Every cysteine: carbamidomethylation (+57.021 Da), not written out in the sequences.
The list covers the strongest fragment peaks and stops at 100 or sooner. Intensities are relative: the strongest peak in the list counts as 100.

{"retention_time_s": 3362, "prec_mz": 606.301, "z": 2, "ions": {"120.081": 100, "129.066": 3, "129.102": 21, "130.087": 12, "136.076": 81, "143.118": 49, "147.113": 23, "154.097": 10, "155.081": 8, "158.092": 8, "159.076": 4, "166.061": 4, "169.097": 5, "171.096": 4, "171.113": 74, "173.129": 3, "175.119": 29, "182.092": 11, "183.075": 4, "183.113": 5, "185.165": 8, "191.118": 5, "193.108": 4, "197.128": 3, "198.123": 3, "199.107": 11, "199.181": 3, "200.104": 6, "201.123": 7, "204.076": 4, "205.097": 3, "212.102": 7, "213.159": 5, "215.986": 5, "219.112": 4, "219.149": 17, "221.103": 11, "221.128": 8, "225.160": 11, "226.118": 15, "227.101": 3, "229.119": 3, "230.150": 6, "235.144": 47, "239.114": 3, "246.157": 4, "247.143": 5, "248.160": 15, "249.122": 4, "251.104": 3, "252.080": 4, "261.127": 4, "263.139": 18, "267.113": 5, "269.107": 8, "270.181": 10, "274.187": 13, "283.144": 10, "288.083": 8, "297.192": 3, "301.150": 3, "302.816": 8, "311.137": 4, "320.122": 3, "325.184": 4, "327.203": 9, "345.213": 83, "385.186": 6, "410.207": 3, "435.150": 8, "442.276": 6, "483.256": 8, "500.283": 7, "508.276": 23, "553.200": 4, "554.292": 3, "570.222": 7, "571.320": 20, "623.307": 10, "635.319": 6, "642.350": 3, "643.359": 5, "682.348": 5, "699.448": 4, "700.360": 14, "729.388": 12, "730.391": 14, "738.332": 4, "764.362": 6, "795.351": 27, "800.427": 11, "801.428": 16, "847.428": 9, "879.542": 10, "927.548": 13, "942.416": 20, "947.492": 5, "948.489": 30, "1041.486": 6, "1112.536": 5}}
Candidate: VAVFGDDYPTK [confident, 99%]
Intensity explained: 52% | Bonds covered: 9 of 10 | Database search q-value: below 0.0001 | Organism: Proteus mirabilis | Precursor neutral mass: 1210.587 Da
Peak labels:
147.113: y1
248.160: y2
345.213: y3
508.276: y4
623.307: y5
738.332: y6
795.351: y7
942.416: y8
1041.486: y9
171.113: b2
270.181: b3
129.102: y1-H2O
130.087: y1-NH3
230.150: y2-H2O
327.203: y3-H2O
143.118: a2
199.107: internal PT
205.097: internal FG
219.149: internal VF-CO
247.143: internal VF
288.083: internal GDD
320.122: internal FGD
435.150: internal FGDD
120.081: imm. F
136.076: imm. Y
Probable second peptide in the scan: VYFASAAPEVR, 2+, precursor 605.32. Ions: y1 175.119, b2 263.139, y2 274.187, b3 410.207, y4 500.283, y5 571.320, y7 729.388, y8 800.427, y9 947.492

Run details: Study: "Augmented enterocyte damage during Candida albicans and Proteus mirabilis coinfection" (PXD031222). Species in the dataset: Candida albicans and Proteus mirabilis HI4320. The sample: strain: HI4320; medium: KBM cell culture medium; treatment: none (unconditioned medium); time: 5 h. Digestion protease: trypsin. Mass spectrometer used: Q Exactive HF.